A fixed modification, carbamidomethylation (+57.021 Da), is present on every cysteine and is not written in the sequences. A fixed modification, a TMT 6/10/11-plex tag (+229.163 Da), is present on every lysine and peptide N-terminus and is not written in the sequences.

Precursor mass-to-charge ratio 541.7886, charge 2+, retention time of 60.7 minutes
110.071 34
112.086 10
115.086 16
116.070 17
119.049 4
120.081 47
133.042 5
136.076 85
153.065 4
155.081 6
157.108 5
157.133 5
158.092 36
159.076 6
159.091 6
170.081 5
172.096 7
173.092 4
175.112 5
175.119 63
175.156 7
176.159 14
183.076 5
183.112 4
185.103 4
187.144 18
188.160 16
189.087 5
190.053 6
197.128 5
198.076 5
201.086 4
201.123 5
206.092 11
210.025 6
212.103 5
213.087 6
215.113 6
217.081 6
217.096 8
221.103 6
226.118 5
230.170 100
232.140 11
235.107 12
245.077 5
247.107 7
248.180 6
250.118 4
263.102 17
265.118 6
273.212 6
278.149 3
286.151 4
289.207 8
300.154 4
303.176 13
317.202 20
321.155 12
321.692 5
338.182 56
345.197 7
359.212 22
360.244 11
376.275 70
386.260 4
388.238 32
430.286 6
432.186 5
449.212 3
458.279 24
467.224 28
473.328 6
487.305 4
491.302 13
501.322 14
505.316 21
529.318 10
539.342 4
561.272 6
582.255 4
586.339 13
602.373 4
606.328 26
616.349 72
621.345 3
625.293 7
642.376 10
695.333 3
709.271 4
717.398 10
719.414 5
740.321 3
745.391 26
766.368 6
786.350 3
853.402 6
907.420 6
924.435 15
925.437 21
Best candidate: SALDEYR, probability 99%
PTMs: only the fixed ones | Molecular formula: C44[13C]4H76N11[15N]O16 | Calculated monoisotopic mass: 1081.5607 Da | Precursor mass error: +1.8 ppm | Intensity explained: 45% | Backbone bonds with an ion: 6 of 6 | Protein match: Active regulator of SIRT1 (RPS19BP1, Q86WX3) | Residues: 58-64
Ions assigned: 112.086 is imm(R-NH3) | 136.076 is imm(Y) | 157.108 is y1-H2O | 158.092 is y1-NH3 | 175.119 is y1 | 230.170 is tag ion | 289.207 is a1 | 300.154 is internal ALD | 317.202 is b1 | 321.155 is y2-NH3 | 338.182 is y2 | 360.244 is a2 | 388.238 is b2 | 449.212 is y3-H2O | 467.224 is y3 | 473.328 is a3 | 501.322 is b3 | 582.255 is y4 | 616.349 is b4 | 695.333 is y5 | 717.398 is a5 | 745.391 is b5 | 766.368 is y6

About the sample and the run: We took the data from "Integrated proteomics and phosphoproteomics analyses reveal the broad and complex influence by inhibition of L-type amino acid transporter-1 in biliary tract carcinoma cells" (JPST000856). Sampled organism(s): Homo sapiens. Sample details: strain: KKU-213; material: biliary tract cancer cells; extract: whole proteome. Proteins were cut into peptides with trypsin. Instrument of acquisition: Q Exactive.